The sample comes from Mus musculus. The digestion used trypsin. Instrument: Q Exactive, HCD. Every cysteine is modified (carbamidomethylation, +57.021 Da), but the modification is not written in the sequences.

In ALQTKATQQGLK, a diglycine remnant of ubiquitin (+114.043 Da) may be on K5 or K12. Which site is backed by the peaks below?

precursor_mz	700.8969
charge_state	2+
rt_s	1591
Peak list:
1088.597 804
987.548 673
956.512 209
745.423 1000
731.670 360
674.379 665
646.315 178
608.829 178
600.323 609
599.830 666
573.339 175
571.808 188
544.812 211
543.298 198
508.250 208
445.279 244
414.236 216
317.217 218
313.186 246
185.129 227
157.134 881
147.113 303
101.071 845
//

The signal assigned to y1 at 147.113, y6 at 674.379 and y7 at 745.423 is compatible with K5 and not with K12. ALQTK[+114.0429]ATQQGLK, modified at K5.

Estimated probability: 0.99
Fragment annotation:
147.113 y1
317.217 y3
445.279 y4
573.339 y5
674.379 y6
745.423 y7
987.548 y8
1088.597 y9
544.812 y9++
608.829 y10++
185.129 b2
313.186 b3
414.236 b4
956.512 b8
599.830 y10-H2O++
600.323 y10-NH3++
157.134 a2
101.071 imm. Q